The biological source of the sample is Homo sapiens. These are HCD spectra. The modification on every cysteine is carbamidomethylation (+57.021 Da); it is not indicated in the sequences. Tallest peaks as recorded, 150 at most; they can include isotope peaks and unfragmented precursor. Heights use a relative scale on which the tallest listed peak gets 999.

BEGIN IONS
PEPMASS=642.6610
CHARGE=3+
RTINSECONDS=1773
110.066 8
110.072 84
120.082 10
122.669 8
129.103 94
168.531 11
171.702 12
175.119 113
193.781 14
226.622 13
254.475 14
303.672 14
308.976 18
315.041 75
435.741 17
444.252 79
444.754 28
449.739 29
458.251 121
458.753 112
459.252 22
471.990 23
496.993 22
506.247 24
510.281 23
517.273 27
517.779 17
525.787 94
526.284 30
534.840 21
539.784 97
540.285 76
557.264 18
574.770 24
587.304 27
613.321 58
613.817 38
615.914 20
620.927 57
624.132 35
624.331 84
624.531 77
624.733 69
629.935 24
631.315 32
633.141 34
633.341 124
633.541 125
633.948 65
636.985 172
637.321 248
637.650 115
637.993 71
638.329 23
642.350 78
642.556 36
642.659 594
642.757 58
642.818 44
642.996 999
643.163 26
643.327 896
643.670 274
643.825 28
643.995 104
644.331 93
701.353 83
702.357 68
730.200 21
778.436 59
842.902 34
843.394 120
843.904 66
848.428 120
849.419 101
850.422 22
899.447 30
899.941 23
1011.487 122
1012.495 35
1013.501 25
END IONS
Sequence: KINRHEHYFNQFHR
Reliability: 0.99
Lower-ranked matches: none
Chemical formula: C87H124N30O21
Monoisotopic mass: 1924.9557 Da
Matched intensity: 28%
Bond coverage: 8 of 13
Protein: Calreticulin-3 (CALR3, Q96L12)
Position in protein: 367-380
Precursor neutral mass: 1924.961 Da
Stretches of unproven order: N3-E6, Q11-H13
Explained peaks:
y1 175.119
y4 587.304
y5 701.353
y6 848.428
y7 1011.487
y7^2 506.247
y8^2 574.770
y12^2 842.902
y13^2 899.447
b6 778.436
b7^2 458.251
b8^2 539.784
b9^2 613.321
b7-NH3^2 449.739
p-NH3^3 636.985
H immonium 110.072
F immonium 120.082
b7^2 13C 458.753
b7^2 13C2 459.252
b8^2 13C 540.285
b9^2 13C 613.817
p-NH3^3 13C 637.321
p-NH3^3 13C2 637.650
y5 13C 702.357
y13^2 13C 899.941
y7 13C 1012.495
y7 13C2 1013.501